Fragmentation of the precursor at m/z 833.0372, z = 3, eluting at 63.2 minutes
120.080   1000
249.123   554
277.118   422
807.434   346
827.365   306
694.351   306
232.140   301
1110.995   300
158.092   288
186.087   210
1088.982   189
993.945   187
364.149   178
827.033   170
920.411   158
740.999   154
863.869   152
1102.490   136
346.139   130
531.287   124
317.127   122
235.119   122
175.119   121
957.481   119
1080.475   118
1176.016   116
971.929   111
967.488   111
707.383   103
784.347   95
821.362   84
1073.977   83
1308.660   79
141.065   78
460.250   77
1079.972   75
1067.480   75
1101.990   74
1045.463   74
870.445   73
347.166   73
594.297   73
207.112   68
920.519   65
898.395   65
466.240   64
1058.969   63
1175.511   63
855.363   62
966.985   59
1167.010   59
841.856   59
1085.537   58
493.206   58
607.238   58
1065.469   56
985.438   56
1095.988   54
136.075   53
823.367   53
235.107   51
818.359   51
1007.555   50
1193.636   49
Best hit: FESFFLSSTEAQQSYLQGFSR, carrying a calcium ion in place of two protons (+37.947 Da) at an undetermined site
Confidence: high, 90%
Runners-up: none
Neutral mass: 2496.090 Da
Explained peaks: 120.08 -> immonium F; 136.08 -> immonium Y; 158.09 -> y1-NH3+; 175.12 -> y1+; 186.09 -> internal QG; 207.11 -> internal SF-CO; 235.11 -> internal SF; 249.12 -> a2+; 277.12 -> b2+; 346.14 -> b3-H2O+; 364.15 -> b3+; 466.24 -> y4+; 493.21 -> b4-H2O+; 594.30 -> y5+; 707.38 -> y6+; 741.00 -> y19+++; 827.03 -> prec-H2O+++; 827.37 -> prec-NH3+++; 855.36 -> y15-NH3++; 863.87 -> y15++; 870.45 -> y7+; 920.41 -> y16++; 957.48 -> y8+; 985.44 -> y17-NH3++; 993.95 -> y17++; 1058.97 -> y18-NH3++; 1067.48 -> y18++; 1085.54 -> y9+; 1101.99 -> y19-H2O++; 1102.49 -> y19-NH3++; 1111.00 -> y19++; 1167.01 -> y20-NH3++; 1175.51 -> y20++; 1176.02 -> y20++ iso1

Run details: The sample: organism: Glycine max; material: soybean protein isolate; extract: alkaline extraction, acid precipitation, soluble at pH 7.2, ultrafiltration 3 kDa. The digesting enzyme was trypsin. Peptides were fragmented with HCD and the spectra were recorded on Orbitrap Exploris 480.